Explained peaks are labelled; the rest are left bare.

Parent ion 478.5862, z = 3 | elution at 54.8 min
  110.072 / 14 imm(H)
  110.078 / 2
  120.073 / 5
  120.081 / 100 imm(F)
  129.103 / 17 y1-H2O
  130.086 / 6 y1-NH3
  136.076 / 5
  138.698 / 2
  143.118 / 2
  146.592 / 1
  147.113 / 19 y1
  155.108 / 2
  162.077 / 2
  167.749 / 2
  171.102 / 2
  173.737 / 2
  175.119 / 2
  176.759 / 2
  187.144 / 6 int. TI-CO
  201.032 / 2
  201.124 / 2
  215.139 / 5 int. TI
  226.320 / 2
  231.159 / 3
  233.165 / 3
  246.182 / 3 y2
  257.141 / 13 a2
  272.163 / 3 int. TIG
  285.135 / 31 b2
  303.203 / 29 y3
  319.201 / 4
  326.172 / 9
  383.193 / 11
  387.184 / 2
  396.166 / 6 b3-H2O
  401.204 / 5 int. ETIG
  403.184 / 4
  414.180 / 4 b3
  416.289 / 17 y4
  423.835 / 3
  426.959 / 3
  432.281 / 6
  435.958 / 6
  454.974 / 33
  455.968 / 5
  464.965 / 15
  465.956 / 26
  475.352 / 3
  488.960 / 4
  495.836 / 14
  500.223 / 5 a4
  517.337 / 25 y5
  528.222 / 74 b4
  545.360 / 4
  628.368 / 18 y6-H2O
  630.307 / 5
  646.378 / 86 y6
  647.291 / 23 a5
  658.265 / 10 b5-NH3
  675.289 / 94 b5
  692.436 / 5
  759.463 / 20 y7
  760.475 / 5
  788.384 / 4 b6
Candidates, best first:
- HFENFLETIGVK (high)
Mods: none | Formula: C67H100N16O19 | Calculated monoisotopic mass: 1432.7351 Da | Precursor error: +1.2 ppm | Share of listed intensity explained: 75% | Protein match: Cerebral cavernous malformations 2 protein (CCM2, Q9BSQ5) | Protein's organism: Homo sapiens | Neutral mass: 1432.737 Da | Order not fixed by the main ion series: H1-F2

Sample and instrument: The analysed material came from Homo sapiens. Fragmentation was carried out by HCD.